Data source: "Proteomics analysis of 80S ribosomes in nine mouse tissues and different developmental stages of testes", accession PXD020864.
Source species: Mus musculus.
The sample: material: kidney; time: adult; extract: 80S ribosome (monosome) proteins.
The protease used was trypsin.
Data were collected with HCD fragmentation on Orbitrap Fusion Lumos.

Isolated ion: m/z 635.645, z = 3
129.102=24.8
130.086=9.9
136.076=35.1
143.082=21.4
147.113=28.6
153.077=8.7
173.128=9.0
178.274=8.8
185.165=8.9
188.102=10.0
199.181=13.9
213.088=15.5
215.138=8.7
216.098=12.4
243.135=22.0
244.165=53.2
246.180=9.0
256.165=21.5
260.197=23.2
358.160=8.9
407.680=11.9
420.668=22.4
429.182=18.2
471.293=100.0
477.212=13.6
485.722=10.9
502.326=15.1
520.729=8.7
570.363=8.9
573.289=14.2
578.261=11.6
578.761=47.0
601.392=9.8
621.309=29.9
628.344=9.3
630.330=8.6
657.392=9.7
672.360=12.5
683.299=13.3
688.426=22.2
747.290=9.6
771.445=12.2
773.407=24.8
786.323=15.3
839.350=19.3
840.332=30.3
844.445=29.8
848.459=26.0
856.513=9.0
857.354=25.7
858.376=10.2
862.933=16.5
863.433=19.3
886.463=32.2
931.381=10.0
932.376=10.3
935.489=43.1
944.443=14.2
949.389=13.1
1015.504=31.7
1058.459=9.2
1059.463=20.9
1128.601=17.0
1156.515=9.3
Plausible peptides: {"(+43.01)-HFRDEELSC(+57.02)SVLELK": "medium"}
Precursor neutral mass: 1903.913 Da
Explained peaks:
y1	147.113
y2	260.197
y4	502.326
y5	601.392
y6	688.426
y7	848.459
y8	935.489
y14++	862.933
b6	857.354
b6++	429.182
b7++	485.722
y1-H2O	129.102
y1-NH3	130.086
b6-H2O	839.350
b6-NH3	840.332
b6-NH3++	420.668
b7-NH3++	477.212
b8-NH3++	520.729
a1	153.077
y14++ iso1	863.433